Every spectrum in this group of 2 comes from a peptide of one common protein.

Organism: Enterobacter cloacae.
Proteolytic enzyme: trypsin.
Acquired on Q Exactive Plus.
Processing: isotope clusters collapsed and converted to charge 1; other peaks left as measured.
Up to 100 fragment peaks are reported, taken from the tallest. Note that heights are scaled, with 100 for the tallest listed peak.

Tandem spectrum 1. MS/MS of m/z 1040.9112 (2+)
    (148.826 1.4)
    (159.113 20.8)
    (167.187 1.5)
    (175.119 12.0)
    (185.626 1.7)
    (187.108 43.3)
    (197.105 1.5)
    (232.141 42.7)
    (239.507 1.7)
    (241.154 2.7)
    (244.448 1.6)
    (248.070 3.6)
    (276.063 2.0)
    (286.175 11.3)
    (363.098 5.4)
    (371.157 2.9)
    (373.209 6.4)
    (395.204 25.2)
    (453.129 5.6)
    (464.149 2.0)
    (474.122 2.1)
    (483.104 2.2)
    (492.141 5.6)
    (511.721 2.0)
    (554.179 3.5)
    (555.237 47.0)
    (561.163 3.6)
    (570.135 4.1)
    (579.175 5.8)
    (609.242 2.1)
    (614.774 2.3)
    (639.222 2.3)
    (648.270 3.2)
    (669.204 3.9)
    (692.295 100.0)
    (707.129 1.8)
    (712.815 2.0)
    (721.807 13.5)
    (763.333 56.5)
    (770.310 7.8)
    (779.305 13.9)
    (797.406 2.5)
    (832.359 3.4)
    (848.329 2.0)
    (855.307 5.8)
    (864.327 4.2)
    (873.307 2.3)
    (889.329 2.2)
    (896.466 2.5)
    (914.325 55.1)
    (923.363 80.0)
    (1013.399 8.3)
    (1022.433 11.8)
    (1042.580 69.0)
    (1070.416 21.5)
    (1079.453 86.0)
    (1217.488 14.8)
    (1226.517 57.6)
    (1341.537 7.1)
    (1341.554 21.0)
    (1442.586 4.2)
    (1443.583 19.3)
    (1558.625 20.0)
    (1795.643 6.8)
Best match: SVVSC[+47.9847]DTDFGVC[+57.0215]AHC[+57.0215]YGR
Match confidence: good
Fragment assignments: a2 (159.113) | y1 (175.119) | b2 (187.108) | y2 (232.141) | b3 (286.175) | b4 (373.209) | y3 (395.204) | int. VSC[+47.9847]D (453.129) | int. C[+47.9847]DTD (483.104) | y4 (555.237) | b6 (639.222) | y5 (692.295) | y12++ (721.807) | y6 (763.333) | y13-H2O++ (770.310) | y13++ (779.305) | b8 (855.307) | y15-H2O++ (889.329) | y7 (923.363) | y8 (1022.433) | y9 (1079.453) | y10 (1226.517) | y11 (1341.554) | y12 (1442.586) | y15 (1795.643)

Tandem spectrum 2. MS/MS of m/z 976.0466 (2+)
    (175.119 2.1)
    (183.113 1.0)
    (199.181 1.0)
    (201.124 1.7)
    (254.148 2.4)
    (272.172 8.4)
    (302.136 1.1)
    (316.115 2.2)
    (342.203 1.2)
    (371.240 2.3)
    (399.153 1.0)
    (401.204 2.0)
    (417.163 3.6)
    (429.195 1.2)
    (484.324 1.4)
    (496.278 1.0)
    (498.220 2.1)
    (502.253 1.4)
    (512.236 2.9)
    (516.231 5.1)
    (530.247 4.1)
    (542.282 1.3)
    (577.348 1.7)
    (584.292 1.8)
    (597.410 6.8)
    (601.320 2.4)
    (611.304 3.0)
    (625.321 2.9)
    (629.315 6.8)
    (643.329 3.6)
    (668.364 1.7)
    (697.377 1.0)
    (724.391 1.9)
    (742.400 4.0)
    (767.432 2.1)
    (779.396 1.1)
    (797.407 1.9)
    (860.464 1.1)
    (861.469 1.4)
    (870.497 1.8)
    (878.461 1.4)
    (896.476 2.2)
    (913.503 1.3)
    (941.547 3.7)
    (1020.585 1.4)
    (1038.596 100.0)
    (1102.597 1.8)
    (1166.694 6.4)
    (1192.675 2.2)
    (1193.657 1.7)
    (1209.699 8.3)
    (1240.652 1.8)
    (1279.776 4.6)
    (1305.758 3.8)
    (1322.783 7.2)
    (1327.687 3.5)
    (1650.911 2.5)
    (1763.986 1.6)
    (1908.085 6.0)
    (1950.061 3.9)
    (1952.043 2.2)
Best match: VTAEDILK[+43.0058]PGTADILVPR
Match confidence: good
Fragment assignments: y1 (175.119) | b2-H2O (183.113) | b2 (201.124) | b3-H2O (254.148) | y2 (272.172) | int. TAE (302.136) | int. AED (316.115) | int. DIL (342.203) | y3 (371.240) | b4 (401.204) | int. TAED (417.163) | y4 (484.324) | b5-H2O (498.220) | b5 (516.231) | y5 (597.410) | a6 (601.320) | b6-H2O (611.304) | b6 (629.315) | b7-H2O (724.391) | b7 (742.400) | y14-NH3++ (767.432) | b8-NH3 (896.476) | b8 (913.503) | y9 (941.547) | y10-H2O (1020.585) | y10 (1038.596) | y11-NH3 (1192.675) | y11 (1209.699) | y12-NH3 (1305.758) | y12 (1322.783)

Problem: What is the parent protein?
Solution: DNA-directed RNA polymerase subunit beta' (rpoC, A0A7H8UAG5).

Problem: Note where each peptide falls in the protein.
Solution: VTAEDILKPGTADILVPR (843-860), SVVSCDTDFGVCAHCYGR (884-901).

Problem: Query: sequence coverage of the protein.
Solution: 36 of 1407 residues covered (3%).